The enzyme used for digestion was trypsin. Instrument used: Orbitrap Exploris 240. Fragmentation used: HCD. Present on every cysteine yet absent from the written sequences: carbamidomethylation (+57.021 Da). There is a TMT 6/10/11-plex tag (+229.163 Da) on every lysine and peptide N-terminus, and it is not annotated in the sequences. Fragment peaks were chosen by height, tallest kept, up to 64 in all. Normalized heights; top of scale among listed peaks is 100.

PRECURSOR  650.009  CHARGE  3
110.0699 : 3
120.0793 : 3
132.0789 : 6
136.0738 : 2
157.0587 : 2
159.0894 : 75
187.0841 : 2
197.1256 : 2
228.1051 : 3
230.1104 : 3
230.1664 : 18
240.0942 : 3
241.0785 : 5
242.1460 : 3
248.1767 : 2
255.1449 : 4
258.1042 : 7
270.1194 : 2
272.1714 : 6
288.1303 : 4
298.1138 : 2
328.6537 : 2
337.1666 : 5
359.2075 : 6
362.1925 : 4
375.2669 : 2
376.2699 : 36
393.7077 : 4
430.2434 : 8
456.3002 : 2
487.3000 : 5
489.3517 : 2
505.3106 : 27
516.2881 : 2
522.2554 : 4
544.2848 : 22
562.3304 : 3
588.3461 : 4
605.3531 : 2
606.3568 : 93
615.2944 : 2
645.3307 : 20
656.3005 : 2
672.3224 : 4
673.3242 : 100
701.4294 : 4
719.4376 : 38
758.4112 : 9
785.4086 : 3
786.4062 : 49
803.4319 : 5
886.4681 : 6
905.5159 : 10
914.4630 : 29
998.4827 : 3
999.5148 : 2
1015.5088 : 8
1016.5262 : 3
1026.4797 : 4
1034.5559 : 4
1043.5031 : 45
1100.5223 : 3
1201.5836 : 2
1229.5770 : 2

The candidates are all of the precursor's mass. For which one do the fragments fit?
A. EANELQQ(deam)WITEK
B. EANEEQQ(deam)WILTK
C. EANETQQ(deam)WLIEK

The answer is A.

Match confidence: high
Peak identities: imm. W (159.0894), internal QQ(deam)-CO (230.1104), tag ion (230.1664), internal LQ (242.1460), internal QQ(deam) (258.1042), b1 (359.2075), y1 (376.2699), b2 (430.2434), y2-H2O (487.3000), y2 (505.3106), a3 (516.2881), b3 (544.2848), y3-H2O (588.3461), y3 (606.3568), a4 (645.3307), b4-NH3 (656.3005), b4 (673.3242), y4-H2O (701.4294), y4 (719.4376), a5 (758.4112), b5 (786.4062), a6 (886.4681), y5 (905.5159), b6 (914.4630), a7 (1015.5088), b7-NH3 (1026.4797), y6 (1034.5559), b7 (1043.5031), a8 (1201.5836), b8 (1229.5770)